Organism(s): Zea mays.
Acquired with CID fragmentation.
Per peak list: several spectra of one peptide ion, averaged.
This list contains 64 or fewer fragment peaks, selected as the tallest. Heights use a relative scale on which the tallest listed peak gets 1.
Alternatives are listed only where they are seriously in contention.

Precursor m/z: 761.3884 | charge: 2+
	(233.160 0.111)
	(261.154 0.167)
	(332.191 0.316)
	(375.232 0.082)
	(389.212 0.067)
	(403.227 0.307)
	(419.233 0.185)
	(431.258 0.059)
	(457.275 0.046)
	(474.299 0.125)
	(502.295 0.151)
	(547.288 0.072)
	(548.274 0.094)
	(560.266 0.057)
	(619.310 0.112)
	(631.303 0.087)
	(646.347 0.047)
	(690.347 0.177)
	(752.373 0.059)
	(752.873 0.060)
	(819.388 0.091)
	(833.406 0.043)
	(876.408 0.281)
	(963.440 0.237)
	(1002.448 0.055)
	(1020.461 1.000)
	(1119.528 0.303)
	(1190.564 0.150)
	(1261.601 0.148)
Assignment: FLAAVGSGEAAEPFR (0.99)
Modified residues: none; Calculated monoisotopic mass: 1520.7623 Da; Intensity explained: 94%; Cleavages seen: 11 of 14
Peak assignments: 1020.461 [y10+] | 332.191 [b3+] | 403.227 [b4+] | 1119.528 [y11+] | 876.408 [y8+] | 963.440 [y9+] | 419.233 [y3+] | 690.347 [y6+] | 261.154 [b2+] | 502.295 [b5+] | 1190.564 [y12+] | 1261.601 [y13+] | 474.299 [a5+] | 619.310 [y5+] | 233.160 [a2+] | 548.274 [y4+] | 819.388 [y7+] | 631.303 [y13++] | 375.232 [a4+] | 752.873 [precursor-H2O++ isotope] | 752.373 [precursor-H2O++] | 560.266 [y11++] | 1002.448 [y10-H2O+] | 646.347 [b7+]